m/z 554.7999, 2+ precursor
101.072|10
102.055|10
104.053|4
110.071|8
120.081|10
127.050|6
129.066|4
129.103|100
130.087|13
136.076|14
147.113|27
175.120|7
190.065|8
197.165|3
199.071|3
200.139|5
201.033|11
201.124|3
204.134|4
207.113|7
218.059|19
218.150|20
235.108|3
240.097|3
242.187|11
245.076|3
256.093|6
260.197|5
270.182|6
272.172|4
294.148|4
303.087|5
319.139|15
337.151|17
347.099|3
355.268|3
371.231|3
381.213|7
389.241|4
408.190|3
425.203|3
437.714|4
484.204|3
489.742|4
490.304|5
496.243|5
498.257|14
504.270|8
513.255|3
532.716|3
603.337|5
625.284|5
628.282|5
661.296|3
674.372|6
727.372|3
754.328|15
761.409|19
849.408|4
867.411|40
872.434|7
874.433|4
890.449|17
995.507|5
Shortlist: {"IKIEEDYAK": "very high"}
Formula: C50H81N11O17
Mass error: +3.7 ppm
Matched intensity: 53%
Bonds covered: 8 of 8
Protein: Growth arrest-specific protein 7 (GAS7, O60861)
Protein's organism: Homo sapiens
Peak annotations:
147.11,y1 +K
218.15,y2 +A
381.21,y3 +Y
496.24,y4 +D
625.28,y5 +E
754.33,y6 +E
867.41,y7 +I
995.51,y8 +K
498.26,y8++
242.19,b2 +IK
355.27,b3 +I
129.10,y1-H2O
130.09,y1-NH3
200.14,y2-H2O
201.12,y2-NH3
849.41,y7-H2O
425.20,y7-H2O++
489.74,y8-NH3++
437.71,b7-NH3++
371.23,internal KIE
102.06,Imm-E
136.08,Imm-Y
Apparently also in the isolation window: GC[+57.0215]ESAVDELK [z=2] - b2 218.06, y2 260.20, y3 389.24, y4 504.27, y5 603.34, y6 674.37, y7 761.41, y8 890.45

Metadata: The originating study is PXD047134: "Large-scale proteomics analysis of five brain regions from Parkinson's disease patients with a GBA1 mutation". Origin (species): Homo sapiens. Sample conditions: material: brain tissue; clinical group: idiopathic Parkinson's disease. Proteolysis was carried out with trypsin. The measurements used Q Exactive HF as the mass spectrometer and HCD for fragmentation.